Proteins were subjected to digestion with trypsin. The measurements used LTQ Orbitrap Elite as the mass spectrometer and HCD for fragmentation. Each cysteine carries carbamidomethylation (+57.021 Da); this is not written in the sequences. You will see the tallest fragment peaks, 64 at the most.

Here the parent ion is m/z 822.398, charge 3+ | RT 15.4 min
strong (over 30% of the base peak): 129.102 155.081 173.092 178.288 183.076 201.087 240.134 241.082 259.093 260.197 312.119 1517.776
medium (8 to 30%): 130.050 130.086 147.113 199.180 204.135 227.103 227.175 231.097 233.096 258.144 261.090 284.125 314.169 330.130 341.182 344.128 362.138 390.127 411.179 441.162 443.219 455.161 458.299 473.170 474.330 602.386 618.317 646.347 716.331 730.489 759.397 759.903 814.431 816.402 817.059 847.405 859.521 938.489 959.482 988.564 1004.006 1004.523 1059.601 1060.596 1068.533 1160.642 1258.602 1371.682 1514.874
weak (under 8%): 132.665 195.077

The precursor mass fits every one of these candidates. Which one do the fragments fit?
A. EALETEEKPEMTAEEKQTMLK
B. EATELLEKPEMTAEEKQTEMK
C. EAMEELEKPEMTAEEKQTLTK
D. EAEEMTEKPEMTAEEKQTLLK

Answer: D (EAEEMTEKPEMTAEEKQTLLK). The b and y ion matches total 5 for A, 2 for B, 3 for C and 17 for D.

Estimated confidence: 0.99
Annotation: y1-H2O = 129.102; a2 = 173.092; b2 = 201.087; y13 = 1517.776; b2-H2O = 183.076; b3-H2O = 312.119; int(EE) = 259.093; int(EK-H2O) = 240.134; int(EE-H2O) = 241.082; y2 = 260.197; y13^2+i = 759.903; y1 = 147.113; b4-H2O = 441.162; int(LL-CO) = 199.180; int(LL) = 227.175; b3 = 330.130; y13^2 = 759.397; y8 = 988.564; y1-NH3 = 130.086; int(EMT-H2O) = 344.128; y16^2 = 938.489; y9+i = 1060.596; y18^2 = 1068.533; y17^2 = 1004.006; y4 = 474.330; y5 = 602.386; int(PE) = 227.103; int(EK) = 258.144; y14-H2O^2 = 814.431; y10 = 1160.642; y9 = 1059.601; precursor-H2O^3 = 816.402; y6 = 730.489; y11^2 = 646.347; y7 = 859.521; int(MT) = 233.096; int(EM) = 261.090; int(TE) = 231.097; int(EMT) = 362.138